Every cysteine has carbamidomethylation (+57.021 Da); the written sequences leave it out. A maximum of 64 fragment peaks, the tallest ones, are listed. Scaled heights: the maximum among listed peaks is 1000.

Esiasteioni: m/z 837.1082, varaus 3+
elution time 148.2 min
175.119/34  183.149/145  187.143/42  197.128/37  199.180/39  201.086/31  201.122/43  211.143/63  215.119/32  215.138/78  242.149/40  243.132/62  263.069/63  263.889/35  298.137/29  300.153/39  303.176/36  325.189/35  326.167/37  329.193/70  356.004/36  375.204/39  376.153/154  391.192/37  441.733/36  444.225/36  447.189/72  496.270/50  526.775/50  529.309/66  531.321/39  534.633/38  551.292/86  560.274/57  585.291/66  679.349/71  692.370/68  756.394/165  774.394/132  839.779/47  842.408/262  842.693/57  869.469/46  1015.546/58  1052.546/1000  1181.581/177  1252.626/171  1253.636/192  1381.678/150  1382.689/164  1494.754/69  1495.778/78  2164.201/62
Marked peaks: {"y(1)+": 175.119, "y(2)+": 303.176, "y(4)+": 551.292, "y(5)+": 679.349, "y(6)+": 842.408, "y(8)+": 1052.546, "y(8)++": 526.775, "y(9)+": 1181.581, "y(10)+": 1252.626, "y(11)+": 1381.678, "y(12)+": 1494.754, "b(2)+": 263.069, "b(3)+": 376.153, "b(4)+": 447.189, "b(5)+": 560.274, "b(7)+": 774.394, "b(9)+": 1015.546, "b(7)-H2O+": 756.394, "b(8)-H2O+": 869.469, "internal PL-CO": 183.149, "internal LT-CO": 187.143, "internal LT-H2O": 197.128, "internal EA": 201.086, "internal PL": 211.143, "internal LT": 215.138, "internal LQ": 242.149, "internal IE": 243.132, "internal AEP": 298.137, "internal DLA": 300.153, "y(10)+ 13C": 1253.636, "y(11)+ 13C": 1382.689}
Leading candidate: M(+15.99)DLALLTLQIEAEPLYQTFQR - 99%
PTMs: oxidation on M1 | Elemental formula: C113H181N27O35S | Calculated mass: 2508.2934 Da | Mass error: +3.7 ppm | Share of listed intensity explained: 78% | Cleavages seen: 15 of 20 | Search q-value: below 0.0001 | Protein: EEF2 (MEDL_35982, A0A8S3SWV3) | Position in protein: 141-161 | Organism: Mytilus edulis | Neutral mass: 2508.303 Da | Order taken from the database: M1-D2, L6-T7, L8-Q9, P14-L15, T18-F19

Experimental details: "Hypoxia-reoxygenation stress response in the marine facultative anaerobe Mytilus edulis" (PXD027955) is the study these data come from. Organism: Mytilus edulis. Sample conditions: material: digestive gland mitochondria; extract: phosphoprotein enrichment; treatment: hypoxia-reoxygenation (10 min anoxia, 15 min reoxygenation). Protease used: trypsin. MS/MS acquired on Q Exactive.